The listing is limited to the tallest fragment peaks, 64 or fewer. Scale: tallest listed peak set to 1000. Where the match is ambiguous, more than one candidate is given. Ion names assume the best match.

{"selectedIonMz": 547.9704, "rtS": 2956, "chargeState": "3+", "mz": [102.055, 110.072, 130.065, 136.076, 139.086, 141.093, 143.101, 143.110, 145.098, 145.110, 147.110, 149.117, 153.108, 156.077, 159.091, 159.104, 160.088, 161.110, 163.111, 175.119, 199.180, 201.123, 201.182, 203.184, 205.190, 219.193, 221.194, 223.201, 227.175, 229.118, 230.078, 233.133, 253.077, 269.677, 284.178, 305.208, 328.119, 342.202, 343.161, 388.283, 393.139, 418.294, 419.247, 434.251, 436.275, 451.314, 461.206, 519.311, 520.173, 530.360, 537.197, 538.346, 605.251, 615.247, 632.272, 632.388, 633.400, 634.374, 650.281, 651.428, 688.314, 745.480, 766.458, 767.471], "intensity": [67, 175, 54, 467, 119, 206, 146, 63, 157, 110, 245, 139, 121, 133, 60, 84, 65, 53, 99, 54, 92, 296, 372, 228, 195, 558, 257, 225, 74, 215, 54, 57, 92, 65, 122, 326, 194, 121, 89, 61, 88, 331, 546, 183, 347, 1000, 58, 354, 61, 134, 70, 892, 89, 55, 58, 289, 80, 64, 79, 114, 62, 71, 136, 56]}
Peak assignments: 451.314 is y1, 538.346 is y2, 269.677 is y2^2, 651.428 is y3, 766.458 is y4, 537.197 is b5, 650.281 is b6, 520.173 is b5-NH3, 632.272 is b6-H2O, 342.202 is DIL internal, 343.161 is NDI internal, 393.139 is YND internal, 136.076 is imm Y, 305.208 is whole tag
Plausible peptides:
- GSYNDILLDISK(itraq8) - very strong
PTMs: an iTRAQ 8-plex tag on K12 | Calculated monoisotopic mass: 1640.8928 Da | Precursor error: -2.1 ppm | Share of listed intensity explained: 31% | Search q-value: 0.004 | Protein match: Uncharacterized protein (C7M84_016166, A0A3R7QFI6) | Protein positions: 23-34 | Organism: Penaeus vannamei | Neutral mass: 1640.889 Da | Order not fixed by the main ion series: G1-D5

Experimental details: Organism of origin: Penaeus vannamei. Conditions of this sample: material: hepatopancreas; treatment: white spot syndrome virus infection; time: 12 h post infection. Enzyme used for proteolysis: trypsin. Acquisition was done on Q Exactive HF.